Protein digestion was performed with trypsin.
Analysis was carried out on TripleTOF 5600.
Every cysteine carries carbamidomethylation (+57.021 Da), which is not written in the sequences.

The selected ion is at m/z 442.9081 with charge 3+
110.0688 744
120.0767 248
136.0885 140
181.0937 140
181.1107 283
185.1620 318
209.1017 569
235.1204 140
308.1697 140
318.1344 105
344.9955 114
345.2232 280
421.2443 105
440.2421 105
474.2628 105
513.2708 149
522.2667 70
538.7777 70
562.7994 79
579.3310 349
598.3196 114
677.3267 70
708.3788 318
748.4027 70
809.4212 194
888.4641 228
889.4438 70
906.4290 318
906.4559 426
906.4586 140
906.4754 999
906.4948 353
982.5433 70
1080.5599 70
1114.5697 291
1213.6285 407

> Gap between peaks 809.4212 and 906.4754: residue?
Between the peaks lies a gap of 97.0542, matching proline (P), for which the residue mass is 97.0528.

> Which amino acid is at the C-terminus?
Arginine (R)

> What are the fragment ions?
Imm-H at 110.0688; a2 at 185.1620; int(HP) at 235.1204; y3 at 345.2232; y9-18^2 at 513.2708; y9^2 at 522.2667; y5 at 579.3310; y11-18^2 at 598.3196; y6 at 708.3788; b7 at 748.4027; y7 at 809.4212; y8-18 at 888.4641; y8-17 at 889.4438; y8 at 906.4754; y10 at 1114.5697; y11 at 1213.6285

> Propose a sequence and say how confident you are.
LVAHPTESFGLR - 99%

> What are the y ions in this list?
y3, y5, y6, y7, y8, y9, y10 and y11.

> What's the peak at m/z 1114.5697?
m/z 1114.5697 is identified as y10, representing the last 10 residues (AHPTESFGLR), charge 1+.

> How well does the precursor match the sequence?
Against the calculated m/z of 442.9103, the error is -5.1 ppm.